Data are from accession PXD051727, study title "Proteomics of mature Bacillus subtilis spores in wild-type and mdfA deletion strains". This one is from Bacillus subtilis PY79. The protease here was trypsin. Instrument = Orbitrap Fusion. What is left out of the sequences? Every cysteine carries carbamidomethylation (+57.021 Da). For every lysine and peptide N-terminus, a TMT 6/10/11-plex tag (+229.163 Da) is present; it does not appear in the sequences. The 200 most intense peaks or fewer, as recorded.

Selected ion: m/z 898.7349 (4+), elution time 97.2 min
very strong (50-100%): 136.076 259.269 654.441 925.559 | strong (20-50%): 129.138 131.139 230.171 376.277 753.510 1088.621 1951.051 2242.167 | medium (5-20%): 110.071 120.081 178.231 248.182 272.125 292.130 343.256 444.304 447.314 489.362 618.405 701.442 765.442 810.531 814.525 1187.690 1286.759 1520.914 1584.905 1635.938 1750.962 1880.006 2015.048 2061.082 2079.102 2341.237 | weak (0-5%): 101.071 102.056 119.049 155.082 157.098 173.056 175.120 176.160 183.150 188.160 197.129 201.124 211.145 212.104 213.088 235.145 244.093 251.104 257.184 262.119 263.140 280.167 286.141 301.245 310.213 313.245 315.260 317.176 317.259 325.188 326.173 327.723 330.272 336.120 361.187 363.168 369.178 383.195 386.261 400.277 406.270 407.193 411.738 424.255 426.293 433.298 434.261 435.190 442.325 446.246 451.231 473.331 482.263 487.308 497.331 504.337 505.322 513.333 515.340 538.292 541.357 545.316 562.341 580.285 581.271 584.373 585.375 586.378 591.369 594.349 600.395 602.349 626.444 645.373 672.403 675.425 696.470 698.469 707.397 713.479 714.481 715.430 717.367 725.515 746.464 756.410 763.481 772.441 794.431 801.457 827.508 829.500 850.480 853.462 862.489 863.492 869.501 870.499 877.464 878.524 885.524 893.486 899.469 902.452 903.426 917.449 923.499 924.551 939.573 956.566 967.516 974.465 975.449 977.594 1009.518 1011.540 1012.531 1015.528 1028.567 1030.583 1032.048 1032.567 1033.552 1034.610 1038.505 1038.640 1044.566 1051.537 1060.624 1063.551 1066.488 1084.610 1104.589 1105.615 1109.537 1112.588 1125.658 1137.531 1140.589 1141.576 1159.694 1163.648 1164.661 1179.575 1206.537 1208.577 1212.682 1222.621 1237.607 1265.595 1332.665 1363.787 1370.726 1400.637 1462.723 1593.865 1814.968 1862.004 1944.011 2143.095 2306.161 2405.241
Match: ITPLVGDYVVYQAEN[+0.9840]N[+0.9840]KEGYLM[+15.9949]EIK
Estimated confidence: 0.95
Could also be: none found
Elemental formula: C155[13C]12H262N31[15N]3O50S
Precursor mass error: +1.9 ppm
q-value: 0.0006
From protein: Small ribosomal subunit biogenesis GTPase RsgA (rsgA, A0A0D1KV32)
Species: Bacillus subtilis
Labelled peaks:
| m/z | ion |
|---|---|
| 925.56 | b7 |
| 136.08 | immonium Y |
| 654.44 | b4 |
| 1088.62 | b8 |
| 129.14 | tag reporter |
| 131.14 | tag reporter |
| 376.28 | y1 |
| 753.51 | b5 |
| 230.17 | cleaved tag |
| 1951.05 | y13-CH4SO |
| 2242.17 | y15-CH4SO |
| 1520.91 | y9-CH4SO |
| 1187.69 | b9 |
| 489.36 | y2 |
| 444.30 | b2 |
| 1880.01 | y12-CH4SO |
| 2341.24 | y16-CH4SO |
| 1635.94 | y10-CH4SO |
| 701.44 | y4-CH4SO |
| 618.41 | y3 |
| 810.53 | b6 |
| 343.26 | b1 |
| 1750.96 | y11-CH4SO |
| 1286.76 | b10 |
| 2015.05 | y13 |
| 272.13 | int VGD |
| 814.53 | y5-CH4SO |
| 2079.10 | y14-CH4SO |
| 1584.91 | y9 |
| 292.13 | int YQ |
| 765.44 | y4 |
| 1944.01 | y12 |
| 1034.61 | y7-CH4SO |
| 235.15 | int YV-CO |
| 183.15 | int PL-CO |
| 1060.62 | a8 |
| 2405.24 | y16 |
| 315.26 | a1 |
| 211.15 | int PL |
| 2143.10 | y14 |
| 541.36 | b3 |
| 101.07 | immonium Q |
| 626.44 | a4 |
| 2306.16 | y15 |
| 725.52 | a5 |
| 482.26 | int PLVGD |
| 1814.97 | y11 |
| 336.12 | int GDY |
| 310.21 | int PLV |
| 600.40 | y3-H2O |
| 363.17 | int YQA |
| 1159.69 | a9 |
| 487.31 | int KE |
| 102.06 | immonium E |
| 1163.65 | y8-CH4SO |
| 263.14 | int YV |
| 157.10 | int VG |
| 878.52 | y5 |
| 717.37 | int EN[+0.9840]N[+0.9840]K |
| 435.19 | int VGDY |
| 173.06 | int GD |
| 426.29 | b2-H2O |
| 1164.66 | y8-CH4SO isotope |
| 850.48 | y10²⁺ |
| 977.59 | y6-CH4SO |
| 1063.55 | y14-NH3²⁺ |
| 707.40 | int KEGY |